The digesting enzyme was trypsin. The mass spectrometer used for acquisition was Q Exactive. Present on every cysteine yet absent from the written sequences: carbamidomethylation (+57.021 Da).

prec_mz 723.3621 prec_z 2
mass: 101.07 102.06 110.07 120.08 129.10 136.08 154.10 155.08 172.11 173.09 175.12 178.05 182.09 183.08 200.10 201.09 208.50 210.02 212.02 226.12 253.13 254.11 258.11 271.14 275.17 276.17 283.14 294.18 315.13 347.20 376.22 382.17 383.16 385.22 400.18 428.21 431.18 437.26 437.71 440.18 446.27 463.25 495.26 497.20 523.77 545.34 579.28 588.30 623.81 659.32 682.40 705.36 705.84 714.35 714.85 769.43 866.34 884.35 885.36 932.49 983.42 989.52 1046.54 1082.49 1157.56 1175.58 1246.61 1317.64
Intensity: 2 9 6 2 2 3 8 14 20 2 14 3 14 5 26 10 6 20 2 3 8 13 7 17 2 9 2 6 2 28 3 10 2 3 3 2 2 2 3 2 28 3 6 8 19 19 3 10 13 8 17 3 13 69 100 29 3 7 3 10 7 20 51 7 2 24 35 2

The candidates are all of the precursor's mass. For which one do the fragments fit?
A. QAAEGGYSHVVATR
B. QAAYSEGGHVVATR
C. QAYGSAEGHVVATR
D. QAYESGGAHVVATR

It is A, QAAEGGYSHVVATR. How many b and y ions match? 20 for A, 15 for B, 11 for C and 11 for D.

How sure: 0.99
What each peak is:
- a1, 101.07
- E immonium, 102.06
- H immonium, 110.07
- Y immonium, 136.08
- internal-AT-H2O, 155.08
- a2, 172.11
- internal-AT, 173.09
- y1, 175.12
- b2-H2O, 182.09
- b2-NH3, 183.08
- b2, 200.10
- internal-AE, 201.09
- b3-H2O, 253.13
- b3-NH3, 254.11
- internal-AEG, 258.11
- b3, 271.14
- y2, 276.17
- internal-AEGG, 315.13
- y3, 347.20
- y7-H2O++, 376.22
- b4-H2O, 382.17
- y7++, 385.22
- b4, 400.18
- b5-NH3, 440.18
- y4, 446.27
- y9++, 495.26
- b6-NH3, 497.20
- y10++, 523.77
- y5, 545.34
- y11-H2O++, 579.28
- y12++, 623.81
- y13++, 659.32
- y6, 682.40
- parent-H2O++, 714.35
- parent-NH3++, 714.85
- y7, 769.43
- b9-NH3, 884.35
- y8, 932.49
- b10-NH3, 983.42
- y9, 989.52
- y10, 1046.54
- b11-NH3, 1082.49
- y11, 1175.58
- y12, 1246.61